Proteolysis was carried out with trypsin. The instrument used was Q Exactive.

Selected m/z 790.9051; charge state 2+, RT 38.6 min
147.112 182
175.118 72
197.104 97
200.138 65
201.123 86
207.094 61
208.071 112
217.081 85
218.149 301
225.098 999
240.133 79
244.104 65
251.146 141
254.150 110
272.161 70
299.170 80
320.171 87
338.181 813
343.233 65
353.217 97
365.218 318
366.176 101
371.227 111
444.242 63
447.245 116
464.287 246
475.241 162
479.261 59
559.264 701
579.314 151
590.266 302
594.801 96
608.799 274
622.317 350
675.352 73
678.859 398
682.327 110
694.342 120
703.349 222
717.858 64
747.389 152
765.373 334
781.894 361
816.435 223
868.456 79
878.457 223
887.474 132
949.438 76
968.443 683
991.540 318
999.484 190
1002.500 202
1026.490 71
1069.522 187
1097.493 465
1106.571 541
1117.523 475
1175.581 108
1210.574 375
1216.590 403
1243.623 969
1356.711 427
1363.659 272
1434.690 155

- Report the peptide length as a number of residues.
  Its length is 14 residues.

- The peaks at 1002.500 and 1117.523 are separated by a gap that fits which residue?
  The observed gap, 115.023, agrees with the residue mass of aspartate (D), 115.027.

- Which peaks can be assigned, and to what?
  y1 +K	147.112
y2 +A	218.149
y3 +F	365.218
y4 +V	464.287
y5 +D	579.314
y6 +D	694.342
y7 +A	765.373
y8 +L	878.457
y9 +L	991.540
y10 +D	1106.571
y11 +H	1243.623
y11++	622.317
y12 +L	1356.711
y12++	678.859
y13++ +H	747.389
b2 +SH	225.098
b3 +L	338.181
b4 +H	475.241
b5 +D	590.266
b6 +L	703.349
b7 +L	816.435
b8 +A	887.474
b8++	444.242
b9 +D	1002.500
b10 +D	1117.523
b10++	559.264
b11 +V	1216.590
b11++	608.799
b12 +F	1363.659
b12++	682.327
b13 +A	1434.690
b13++	717.858
y2-H2O	200.138
y2-NH3	201.123
b3-H2O	320.171
a2	197.104
a4	447.245
a6	675.352
precursor-H2O++	781.894
LHD internal	366.176
LHDL internal	479.261

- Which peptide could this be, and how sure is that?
  SHLHDLLADDVFAK (almost certain, 99%)

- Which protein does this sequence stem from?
  Protein ESSENTIAL FOR POTEXVIRUS ACCUMULATION 1 (EXA1, Q9FMM3), residues 1285 to 1298; it is shared, with other genes numbering 4.

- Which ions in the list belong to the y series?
  y1, y2, y3, y4, y5, y6, y7, y8, y9, y10, y11, y12 and y13.